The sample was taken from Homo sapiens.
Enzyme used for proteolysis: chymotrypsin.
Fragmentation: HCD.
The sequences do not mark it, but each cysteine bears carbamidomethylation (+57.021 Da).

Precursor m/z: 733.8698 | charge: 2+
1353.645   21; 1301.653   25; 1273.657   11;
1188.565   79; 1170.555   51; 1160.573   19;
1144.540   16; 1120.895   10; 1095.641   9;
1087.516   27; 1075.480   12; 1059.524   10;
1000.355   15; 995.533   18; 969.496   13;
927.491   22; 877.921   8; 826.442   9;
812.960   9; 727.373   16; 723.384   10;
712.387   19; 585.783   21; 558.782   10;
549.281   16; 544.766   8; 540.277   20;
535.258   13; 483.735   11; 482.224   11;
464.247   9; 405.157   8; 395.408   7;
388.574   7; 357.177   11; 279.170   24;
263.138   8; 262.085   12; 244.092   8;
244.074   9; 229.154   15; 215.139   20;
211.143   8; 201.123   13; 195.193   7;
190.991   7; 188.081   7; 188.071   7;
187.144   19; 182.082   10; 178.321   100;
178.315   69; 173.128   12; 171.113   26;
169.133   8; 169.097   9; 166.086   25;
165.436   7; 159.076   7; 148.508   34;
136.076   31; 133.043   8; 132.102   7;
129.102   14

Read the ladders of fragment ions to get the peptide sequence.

The precursor at m/z 733.8698, charge 2+, has a neutral mass of 1465.725 Da.

The y ladder begins at 19.018 (water plus a proton) and is read from the C-terminus:
y1 166.086: +147.068 = F
y2 279.170: +113.084 = L/I
y? 995.533: +716.363 = residues not identified by this step
y? 1353.645: +358.112 = residues not identified by this step
Whole peptide (MH+) minus the last y ion: 113.09 = L/I

Stepping through the b ions from the N-terminus, beginning from a proton (1.007):
b2 171.113: +170.106 = possibly A + V, or G + L/I
b? 357.177: +186.064 = possibly W, or A + D, or E + G
b? 727.373: +370.196 = residues not identified by this step
b? 826.442: +99.069 = V
b? 927.491: +101.049 = T
b? 1087.516: +160.025 = C(+57.02)
b? 1188.565: +101.049 = T
b? 1301.653: +113.088 = L/I
What is left from the last b ion to MH+ less water: 147.07 = F

Given the precursor mass, the b ion at 171.113 and the y ion at 1353.645 break bonds that are 57.02 apart: G
Given the precursor mass, the b ion at 357.177 and the y ion at 995.533 break bonds that are 115.03 apart: D
Given the precursor mass, the b ion at 727.373 and the y ion at 995.533 break bonds that are 255.17 apart: possibly R + V

Sequence with mass gaps: LG<gap 186.064>D<gap 255.17>VTCTLF. Any L could be I.

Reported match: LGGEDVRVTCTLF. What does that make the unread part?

186.064: GE, 186.064 by calculation
255.17: VR, 255.170 by calculation
Total: 1465.724 Da calculated, 1465.725 Da from the precursor.

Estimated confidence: very high, 99%
Peak assignments: 133.043 is Imm-C(cam), 166.086 is y1, 171.113 is b2, 244.092 is int GGE, 279.170 is y2, 357.177 is b4, 464.247 is b9 2+, 535.258 is b10-H2O 2+, 585.783 is b11-H2O 2+, 727.373 is b7, 826.442 is b8, 927.491 is b9, 995.533 is y8, 1059.524 is a10, 1087.516 is b10, 1160.573 is a11, 1170.555 is b11-H2O, 1188.565 is b11, 1273.657 is a12, 1301.653 is b12, 1353.645 is y12